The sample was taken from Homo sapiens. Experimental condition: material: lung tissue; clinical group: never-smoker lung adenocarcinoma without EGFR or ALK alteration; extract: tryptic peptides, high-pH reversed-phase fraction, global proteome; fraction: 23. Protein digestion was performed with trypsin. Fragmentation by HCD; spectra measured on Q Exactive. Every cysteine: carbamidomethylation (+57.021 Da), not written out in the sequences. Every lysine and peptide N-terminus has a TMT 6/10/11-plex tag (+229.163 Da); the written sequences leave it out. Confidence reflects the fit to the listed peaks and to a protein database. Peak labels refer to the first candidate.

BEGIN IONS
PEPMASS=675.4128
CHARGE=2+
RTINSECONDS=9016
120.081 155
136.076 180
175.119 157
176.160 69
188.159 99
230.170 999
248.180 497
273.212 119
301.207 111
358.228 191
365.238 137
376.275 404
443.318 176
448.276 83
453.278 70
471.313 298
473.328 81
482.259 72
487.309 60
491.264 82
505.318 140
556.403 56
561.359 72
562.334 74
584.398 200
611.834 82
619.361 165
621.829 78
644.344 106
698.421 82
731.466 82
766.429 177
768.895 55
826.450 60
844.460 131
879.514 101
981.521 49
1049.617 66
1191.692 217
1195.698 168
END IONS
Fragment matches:
- 376.275: y1 +K
- 505.318: y2 +E
- 562.334: y3 +G
- 619.361: y4 +G
- 766.429: y5 +F
- 879.514: y6 +L
- 1049.617: y8 +GL
- 301.207: b1 +A
- 358.228: b2 +G
- 471.313: b3 +L
- 584.398: b4 +L
- 731.466: b5 +F
- 487.309: y2-H2O
- 273.212: a1
- 443.318: a3
- 556.403: a4
- 120.081: immonium F
- 230.170: intact tag
First choice: AGLLFGGEK (confidence 99%)
Modifications: only the fixed ones
Calculated monoisotopic mass: 1348.8120 Da
Backbone bonds with an ion: 8 of 8
Source protein: Hexokinase HKDC1 (HKDC1, Q2TB90)
Location: 316-324
Organism: Homo sapiens
Observed mass: 1348.811 Da